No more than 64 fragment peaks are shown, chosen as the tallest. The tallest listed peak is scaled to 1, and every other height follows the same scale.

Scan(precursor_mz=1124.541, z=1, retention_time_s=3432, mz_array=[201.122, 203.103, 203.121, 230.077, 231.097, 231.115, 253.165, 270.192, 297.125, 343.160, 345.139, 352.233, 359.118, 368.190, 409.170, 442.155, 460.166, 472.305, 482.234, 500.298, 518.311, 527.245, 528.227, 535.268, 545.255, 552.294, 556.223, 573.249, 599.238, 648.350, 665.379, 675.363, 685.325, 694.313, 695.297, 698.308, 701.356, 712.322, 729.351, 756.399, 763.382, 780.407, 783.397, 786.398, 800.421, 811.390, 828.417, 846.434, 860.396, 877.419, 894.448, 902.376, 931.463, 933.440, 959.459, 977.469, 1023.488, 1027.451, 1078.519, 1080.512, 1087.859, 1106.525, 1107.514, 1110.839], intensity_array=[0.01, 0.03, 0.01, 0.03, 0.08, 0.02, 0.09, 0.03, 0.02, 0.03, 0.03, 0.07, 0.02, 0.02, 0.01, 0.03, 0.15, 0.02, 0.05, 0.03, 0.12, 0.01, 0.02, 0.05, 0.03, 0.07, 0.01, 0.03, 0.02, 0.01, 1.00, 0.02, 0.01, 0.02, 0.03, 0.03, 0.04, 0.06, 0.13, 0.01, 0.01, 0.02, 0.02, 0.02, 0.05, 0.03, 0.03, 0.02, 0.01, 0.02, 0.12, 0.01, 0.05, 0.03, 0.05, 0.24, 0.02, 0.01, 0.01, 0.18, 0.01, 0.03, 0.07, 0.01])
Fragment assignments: 203.103 (a2); 203.121 (internal-VM-CO); 230.077 (internal-ND); 231.097 (b2); 231.115 (internal-VM); 270.192 (internal-IR); 297.125 (y2); 343.160 (internal-NDI); 345.139 (b3); 359.118 (internal-END); 442.155 (b4-H2O); 460.166 (b4); 500.298 (internal-IRVM); 535.268 (y4-NH3); 545.255 (a5); 552.294 (y4); 556.223 (b5-NH3); 573.249 (b5); 648.350 (y5-NH3); 665.379 (y5); 701.356 (a6); 712.322 (b6-NH3); 729.351 (b6); 763.382 (y6-NH3); 780.407 (y6); 800.421 (a7); 811.390 (b7-NH3); 828.417 (b7); 877.419 (y7-NH3); 894.448 (y7); 931.463 (a8); 959.459 (b8); 1023.488 (y8); 1106.525 (parent-H2O); 1107.514 (parent-NH3)
Candidate peptides:
#1 TENDIRVMF (0.99)
Formula: C48H77N13O16S | Intensity explained: 68% | Bonds covered: 8 of 8 | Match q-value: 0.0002 | Protein: CUGBP Elav-like family member 1 (CELF1, Q92879) | Protein positions: 120-128 | Organism: Homo sapiens | Precursor neutral mass: 1123.534 Da | Residues the ladder does not order: none

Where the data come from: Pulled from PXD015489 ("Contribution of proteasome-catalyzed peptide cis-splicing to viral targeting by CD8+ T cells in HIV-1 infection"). Sample origin: Homo sapiens. Experimental condition: strain: C8166; material: T cell line cells; treatment: HIV-1 IIIB infection; extract: HLA class I-bound peptides (W6/32 immunoprecipitation). Proteolytic digestion was not part of the sample preparation. Acquisition was done on Orbitrap Fusion Lumos.